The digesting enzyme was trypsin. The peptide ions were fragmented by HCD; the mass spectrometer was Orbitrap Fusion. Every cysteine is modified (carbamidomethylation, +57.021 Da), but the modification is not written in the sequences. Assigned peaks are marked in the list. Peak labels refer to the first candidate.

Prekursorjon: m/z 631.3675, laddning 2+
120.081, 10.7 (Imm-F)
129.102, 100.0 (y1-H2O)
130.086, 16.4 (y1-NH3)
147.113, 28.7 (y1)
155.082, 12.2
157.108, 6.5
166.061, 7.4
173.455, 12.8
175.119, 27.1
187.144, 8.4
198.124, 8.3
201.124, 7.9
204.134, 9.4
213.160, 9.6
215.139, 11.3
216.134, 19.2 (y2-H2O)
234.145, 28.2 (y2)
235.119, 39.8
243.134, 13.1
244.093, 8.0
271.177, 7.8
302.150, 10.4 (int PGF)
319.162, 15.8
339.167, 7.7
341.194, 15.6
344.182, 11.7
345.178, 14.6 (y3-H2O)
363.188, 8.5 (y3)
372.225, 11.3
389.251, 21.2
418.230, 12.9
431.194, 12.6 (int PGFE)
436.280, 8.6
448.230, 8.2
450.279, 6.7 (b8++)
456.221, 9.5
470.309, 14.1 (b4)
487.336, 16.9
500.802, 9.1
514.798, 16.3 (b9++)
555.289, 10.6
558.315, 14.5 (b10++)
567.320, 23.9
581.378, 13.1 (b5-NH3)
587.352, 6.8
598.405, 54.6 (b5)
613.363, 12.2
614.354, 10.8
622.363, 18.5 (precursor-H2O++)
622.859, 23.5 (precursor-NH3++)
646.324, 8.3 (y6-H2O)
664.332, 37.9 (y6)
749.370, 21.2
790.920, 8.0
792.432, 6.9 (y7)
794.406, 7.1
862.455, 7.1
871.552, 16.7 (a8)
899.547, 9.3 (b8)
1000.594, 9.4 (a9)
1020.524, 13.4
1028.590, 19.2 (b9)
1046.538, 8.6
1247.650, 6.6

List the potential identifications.
RVTLKPGFESK
Posterior probability: 99%

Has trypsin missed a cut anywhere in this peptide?
1: after R1.